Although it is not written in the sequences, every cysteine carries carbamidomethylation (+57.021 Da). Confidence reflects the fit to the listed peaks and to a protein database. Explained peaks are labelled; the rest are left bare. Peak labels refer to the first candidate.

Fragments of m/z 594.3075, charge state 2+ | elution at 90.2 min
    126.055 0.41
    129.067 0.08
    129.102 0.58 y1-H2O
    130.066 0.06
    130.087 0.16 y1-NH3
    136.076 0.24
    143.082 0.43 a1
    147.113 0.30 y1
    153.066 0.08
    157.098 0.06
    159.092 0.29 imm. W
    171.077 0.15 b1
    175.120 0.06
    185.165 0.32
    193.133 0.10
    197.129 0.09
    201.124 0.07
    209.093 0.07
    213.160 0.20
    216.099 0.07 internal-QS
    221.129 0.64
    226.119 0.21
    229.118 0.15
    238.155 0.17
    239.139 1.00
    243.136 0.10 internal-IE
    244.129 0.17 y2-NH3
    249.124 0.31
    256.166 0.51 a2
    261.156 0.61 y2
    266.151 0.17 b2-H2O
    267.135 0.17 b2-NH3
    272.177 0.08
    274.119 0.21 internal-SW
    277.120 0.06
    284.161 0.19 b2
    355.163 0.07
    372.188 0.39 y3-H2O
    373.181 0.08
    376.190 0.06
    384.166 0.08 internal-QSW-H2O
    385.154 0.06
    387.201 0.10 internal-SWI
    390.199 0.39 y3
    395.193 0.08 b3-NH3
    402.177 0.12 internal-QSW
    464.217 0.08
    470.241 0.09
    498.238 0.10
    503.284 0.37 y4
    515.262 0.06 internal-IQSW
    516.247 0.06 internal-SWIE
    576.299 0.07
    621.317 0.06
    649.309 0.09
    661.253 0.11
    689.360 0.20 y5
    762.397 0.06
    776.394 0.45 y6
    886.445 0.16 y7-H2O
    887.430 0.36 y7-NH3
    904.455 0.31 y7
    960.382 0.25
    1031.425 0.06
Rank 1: [Acetyl]-QIQSWIENK (0.70)
Measured neutral mass: 1186.600 Da

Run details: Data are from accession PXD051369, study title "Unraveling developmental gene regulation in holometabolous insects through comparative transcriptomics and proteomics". The sample comes from Bombyx mori. Enzyme: trypsin. Spectra were recorded on Orbitrap Exploris 480 using HCD fragmentation.